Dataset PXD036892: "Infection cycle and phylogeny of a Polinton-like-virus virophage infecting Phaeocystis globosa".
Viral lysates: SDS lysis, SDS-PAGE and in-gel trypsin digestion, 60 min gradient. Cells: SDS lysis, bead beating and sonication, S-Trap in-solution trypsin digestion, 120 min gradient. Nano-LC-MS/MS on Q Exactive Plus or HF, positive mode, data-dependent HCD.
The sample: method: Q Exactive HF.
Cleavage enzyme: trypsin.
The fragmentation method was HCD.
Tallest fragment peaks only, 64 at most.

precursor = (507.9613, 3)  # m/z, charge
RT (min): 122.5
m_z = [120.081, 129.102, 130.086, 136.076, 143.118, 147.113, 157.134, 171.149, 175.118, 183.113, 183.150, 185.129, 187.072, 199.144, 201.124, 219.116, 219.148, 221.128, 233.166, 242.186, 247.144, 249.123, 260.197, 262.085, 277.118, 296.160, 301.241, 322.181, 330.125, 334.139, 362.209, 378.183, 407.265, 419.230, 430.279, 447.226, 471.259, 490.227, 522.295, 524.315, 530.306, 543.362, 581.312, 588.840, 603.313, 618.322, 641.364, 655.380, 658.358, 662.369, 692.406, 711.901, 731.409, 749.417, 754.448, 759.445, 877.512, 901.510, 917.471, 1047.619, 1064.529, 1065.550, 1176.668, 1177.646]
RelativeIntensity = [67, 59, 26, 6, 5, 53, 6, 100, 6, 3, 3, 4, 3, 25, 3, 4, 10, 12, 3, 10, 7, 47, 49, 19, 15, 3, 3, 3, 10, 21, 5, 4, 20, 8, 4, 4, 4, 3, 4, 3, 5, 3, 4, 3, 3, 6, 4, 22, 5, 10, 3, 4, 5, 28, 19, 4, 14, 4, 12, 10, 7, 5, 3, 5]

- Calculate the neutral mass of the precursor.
  The m/z less the proton mass (1.00728), all multiplied by 3, is 1520.862 Da.

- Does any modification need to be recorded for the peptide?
  None.

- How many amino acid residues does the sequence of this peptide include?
  The peptide is 14 residues long.

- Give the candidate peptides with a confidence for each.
  VVFEGLKGGLDFLK
Confidence: secure, 99%

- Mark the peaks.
  immonium F	120.081
y1-H2O	129.102
y1-NH3	130.086
y1	147.113
a2	171.149
internal EG	187.072
b2	199.144
internal VF-CO	219.148
y2-H2O	242.186
internal VF	247.144
internal FE-CO	249.123
y2	260.197
internal FE	277.118
internal FEG	334.139
y3	407.265
internal FEGL	447.226
y4	522.295
y10^2	524.315
y11^2	588.840
y12^2	662.369
y6	692.406
y13^2	711.901
y7-H2O	731.409
y7	749.417
y8	877.512
y10	1047.619
y11	1176.668

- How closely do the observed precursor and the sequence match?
  The computed m/z is 507.9607; the error is therefore +1.2 ppm.